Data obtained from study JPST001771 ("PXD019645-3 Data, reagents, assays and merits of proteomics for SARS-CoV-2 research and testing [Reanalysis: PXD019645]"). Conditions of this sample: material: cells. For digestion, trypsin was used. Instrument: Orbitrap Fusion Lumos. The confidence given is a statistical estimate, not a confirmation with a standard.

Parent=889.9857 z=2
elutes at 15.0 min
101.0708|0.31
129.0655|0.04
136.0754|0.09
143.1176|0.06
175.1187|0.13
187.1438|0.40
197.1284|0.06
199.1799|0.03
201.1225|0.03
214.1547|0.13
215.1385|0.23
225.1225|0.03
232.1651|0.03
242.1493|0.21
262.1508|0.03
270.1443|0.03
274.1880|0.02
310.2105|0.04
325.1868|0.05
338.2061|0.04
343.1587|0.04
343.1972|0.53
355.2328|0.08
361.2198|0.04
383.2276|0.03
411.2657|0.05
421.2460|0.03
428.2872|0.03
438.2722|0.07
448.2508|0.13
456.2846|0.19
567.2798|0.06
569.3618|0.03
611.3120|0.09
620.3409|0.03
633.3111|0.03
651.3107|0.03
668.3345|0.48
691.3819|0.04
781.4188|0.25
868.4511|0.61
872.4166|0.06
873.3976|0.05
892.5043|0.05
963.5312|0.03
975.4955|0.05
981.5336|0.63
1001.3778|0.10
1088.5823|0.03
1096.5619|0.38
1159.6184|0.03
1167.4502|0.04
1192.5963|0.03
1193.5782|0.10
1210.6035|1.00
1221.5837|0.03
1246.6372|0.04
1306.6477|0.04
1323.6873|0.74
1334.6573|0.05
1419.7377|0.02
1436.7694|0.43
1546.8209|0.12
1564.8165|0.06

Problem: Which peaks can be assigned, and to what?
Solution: 175.1187: y1 +R | 274.1880: y2 +V | 361.2198: y3 +S | 448.2508: y4 +S | 611.3120: y5 +Y | 668.3345: y6 +G | 781.4188: y7 +I | 868.4511: y8 +S | 981.5336: y9 +L | 1096.5619: y10 +D | 1210.6035: y11 +N | 1323.6873: y12 +L | 1436.7694: y13 +L | 1564.8165: y14 +Q | 215.1385: b2 +TL | 343.1972: b3 +Q | 456.2846: b4 +L | 569.3618: b5 +L | 651.3107: y6-17 | 963.5312: y9-18 | 1192.5963: y11-18 | 1193.5782: y11-17 | 1419.7377: y13-17 | 1546.8209: y14-18 | 197.1284: b2-18 | 325.1868: b3-18 | 438.2722: b4-18 | 187.1438: a2 | 428.2872: a4 | 201.1225: internal LS | 214.1547: internal LQ-28 | 242.1493: internal LQ | 343.1587: internal LND | 355.2328: internal LQL | 101.0708: Imm-Q | 136.0754: Imm-Y

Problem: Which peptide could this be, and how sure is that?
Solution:
#1 TLQLLNDLSIGYSSVR, probability 99%

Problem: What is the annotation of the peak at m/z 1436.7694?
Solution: What appears at m/z 1436.7694 is y13, namely the last 13 residues (LLNDLSIGYSSVR), charge 1+.

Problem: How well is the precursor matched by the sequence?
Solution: Using the theoretical m/z of 889.9860, one obtains an error of -0.3 ppm.

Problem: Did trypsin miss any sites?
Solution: The peptide contains none.

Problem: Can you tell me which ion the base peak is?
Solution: m/z 1210.6035 is assigned as y11, that is, the last 11 residues (NDLSIGYSSVR), charge 1+.